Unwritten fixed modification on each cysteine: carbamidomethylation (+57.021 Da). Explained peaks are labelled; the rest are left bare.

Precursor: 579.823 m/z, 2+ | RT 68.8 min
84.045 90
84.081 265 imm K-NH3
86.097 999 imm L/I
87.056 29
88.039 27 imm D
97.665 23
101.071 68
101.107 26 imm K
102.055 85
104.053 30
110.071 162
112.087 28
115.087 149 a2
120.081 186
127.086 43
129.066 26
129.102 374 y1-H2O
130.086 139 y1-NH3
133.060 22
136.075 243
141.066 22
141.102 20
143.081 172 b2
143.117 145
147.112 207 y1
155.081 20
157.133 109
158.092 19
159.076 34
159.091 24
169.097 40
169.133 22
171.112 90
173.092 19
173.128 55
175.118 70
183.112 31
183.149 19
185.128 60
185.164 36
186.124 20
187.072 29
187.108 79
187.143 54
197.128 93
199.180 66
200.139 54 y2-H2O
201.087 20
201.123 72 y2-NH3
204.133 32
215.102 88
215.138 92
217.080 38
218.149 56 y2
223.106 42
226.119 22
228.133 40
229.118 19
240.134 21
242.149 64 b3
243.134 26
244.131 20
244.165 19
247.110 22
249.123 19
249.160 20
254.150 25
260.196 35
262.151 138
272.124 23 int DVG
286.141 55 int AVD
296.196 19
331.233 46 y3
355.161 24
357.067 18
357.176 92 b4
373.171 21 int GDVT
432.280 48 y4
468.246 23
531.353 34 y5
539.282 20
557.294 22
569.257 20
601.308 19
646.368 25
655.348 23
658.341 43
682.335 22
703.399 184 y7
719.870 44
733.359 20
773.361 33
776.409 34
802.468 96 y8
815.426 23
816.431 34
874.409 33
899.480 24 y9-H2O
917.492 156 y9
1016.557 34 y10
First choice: AAVDVGDVTLAK
Conf.: 99%
PTMs: none
Molecular formula: C50H87N13O18
Backbone bonds with an ion: 9 of 11

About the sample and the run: Sample conditions: organism: Homo sapiens; material: dental calculus (archaeological). Peptides were generated by digestion with trypsin. Fragmentation: HCD; instrument: Q Exactive Plus.